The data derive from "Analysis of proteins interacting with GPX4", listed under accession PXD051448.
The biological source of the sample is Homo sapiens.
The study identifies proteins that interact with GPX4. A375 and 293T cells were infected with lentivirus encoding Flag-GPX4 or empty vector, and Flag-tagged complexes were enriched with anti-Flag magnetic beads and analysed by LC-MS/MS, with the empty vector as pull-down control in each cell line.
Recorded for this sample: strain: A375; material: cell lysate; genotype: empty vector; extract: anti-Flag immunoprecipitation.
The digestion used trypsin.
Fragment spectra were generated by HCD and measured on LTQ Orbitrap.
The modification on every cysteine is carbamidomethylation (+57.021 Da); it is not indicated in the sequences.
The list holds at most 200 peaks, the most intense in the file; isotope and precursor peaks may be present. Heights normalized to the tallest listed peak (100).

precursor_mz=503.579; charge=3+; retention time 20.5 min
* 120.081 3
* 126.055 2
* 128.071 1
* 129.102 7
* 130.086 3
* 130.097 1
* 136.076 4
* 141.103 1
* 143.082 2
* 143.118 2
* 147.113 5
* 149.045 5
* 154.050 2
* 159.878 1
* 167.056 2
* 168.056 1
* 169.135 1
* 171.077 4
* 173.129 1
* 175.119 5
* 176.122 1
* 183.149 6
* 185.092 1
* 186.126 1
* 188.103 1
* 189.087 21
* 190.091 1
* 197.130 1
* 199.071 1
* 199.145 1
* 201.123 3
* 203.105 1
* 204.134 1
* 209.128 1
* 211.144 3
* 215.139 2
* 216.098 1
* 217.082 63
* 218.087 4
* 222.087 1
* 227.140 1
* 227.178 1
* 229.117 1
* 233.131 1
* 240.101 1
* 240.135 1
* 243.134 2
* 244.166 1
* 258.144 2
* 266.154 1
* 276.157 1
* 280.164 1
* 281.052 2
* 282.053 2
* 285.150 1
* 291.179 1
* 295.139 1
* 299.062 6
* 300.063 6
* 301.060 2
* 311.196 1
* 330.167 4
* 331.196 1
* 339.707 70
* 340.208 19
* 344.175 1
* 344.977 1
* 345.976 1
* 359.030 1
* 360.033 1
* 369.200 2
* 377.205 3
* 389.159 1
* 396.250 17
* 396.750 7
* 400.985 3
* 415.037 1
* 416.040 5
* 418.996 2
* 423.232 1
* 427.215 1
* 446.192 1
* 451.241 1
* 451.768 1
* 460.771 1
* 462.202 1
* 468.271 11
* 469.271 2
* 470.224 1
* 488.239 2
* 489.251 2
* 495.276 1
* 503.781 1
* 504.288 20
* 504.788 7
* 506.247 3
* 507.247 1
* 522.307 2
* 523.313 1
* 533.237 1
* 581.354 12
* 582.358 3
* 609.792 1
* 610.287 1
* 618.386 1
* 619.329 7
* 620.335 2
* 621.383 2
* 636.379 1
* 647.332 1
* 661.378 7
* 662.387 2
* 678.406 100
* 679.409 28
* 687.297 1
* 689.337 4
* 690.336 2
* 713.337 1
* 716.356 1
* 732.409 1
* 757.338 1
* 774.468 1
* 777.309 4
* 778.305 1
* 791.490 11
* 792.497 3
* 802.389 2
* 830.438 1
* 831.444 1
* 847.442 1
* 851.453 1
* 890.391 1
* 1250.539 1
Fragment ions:
y1 +K: 147.113
y2 +E: 276.157
y3 +T: 377.205
y4 +E: 506.247
y5 +L: 619.329
y6 +I: 732.409
y7 +D: 847.442
b4: 462.202
b5 +A: 533.237
b7 +ED: 777.309
b7^2: 389.159
b8 +I: 890.391
y1-H2O: 129.102
y1-NH3: 130.086
y2-H2O: 258.144
y4-H2O: 488.239
y4+i: 507.247
y5+i: 620.335
First choice: M[Oxidation]KGEAEDILETEK - 0.90
Formula: C62H105N15O26S; Calculated mass: 1507.7076 Da; Share of listed intensity explained: 7%; Backbone bonds with an ion: 9 of 12; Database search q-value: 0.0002; Protein: Plasminogen receptor (KT) (PLGRKT, Q9HBL7); Residues: 106-118